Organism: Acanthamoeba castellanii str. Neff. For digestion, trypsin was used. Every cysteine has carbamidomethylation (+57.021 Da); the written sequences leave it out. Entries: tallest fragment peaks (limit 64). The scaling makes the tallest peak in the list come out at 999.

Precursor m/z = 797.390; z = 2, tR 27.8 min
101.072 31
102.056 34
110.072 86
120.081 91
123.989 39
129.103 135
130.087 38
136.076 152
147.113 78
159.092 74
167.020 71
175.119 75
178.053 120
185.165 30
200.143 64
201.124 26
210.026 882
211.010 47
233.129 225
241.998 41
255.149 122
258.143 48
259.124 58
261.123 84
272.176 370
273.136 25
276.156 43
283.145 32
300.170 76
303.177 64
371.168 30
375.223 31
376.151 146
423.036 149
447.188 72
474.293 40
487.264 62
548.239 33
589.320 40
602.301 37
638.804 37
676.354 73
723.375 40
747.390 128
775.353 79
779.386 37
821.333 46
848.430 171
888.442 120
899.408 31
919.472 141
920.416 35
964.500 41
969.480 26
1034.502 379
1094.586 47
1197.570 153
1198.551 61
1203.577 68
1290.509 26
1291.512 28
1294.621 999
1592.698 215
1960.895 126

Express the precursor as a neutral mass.
1592.765 Da, calculated as (m/z − 1.00728) × 2.

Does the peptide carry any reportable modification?
None to report.

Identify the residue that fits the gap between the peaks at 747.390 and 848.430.
Between the peaks lies a gap of 101.040, matching threonine (T), for which the residue mass is 101.048.

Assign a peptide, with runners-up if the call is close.
WLPYDATASDVVEK (0.99)

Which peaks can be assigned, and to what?
102.056: immonium E, 129.103: y1-H2O, 130.087: y1-NH3, 136.076: immonium Y, 147.113: y1, 159.092: immonium W, 233.129: internal PY-CO, 258.143: y2-H2O, 261.123: internal PY, 272.176: a2, 276.156: y2, 300.170: b2, 375.223: y3, 376.151: internal PYD, 447.188: internal PYDA, 474.293: y4, 548.239: internal PYDAT, 589.320: y5, 638.804: y12-H2O²⁺, 676.354: y6, 747.390: y7, 848.430: y8, 919.472: y9, 1034.502: y10, 1197.570: y11, 1294.621: y12

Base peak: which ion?
The peak at m/z 1294.621 is y12: the last 12 residues (PYDATASDVVEK), charge 1+.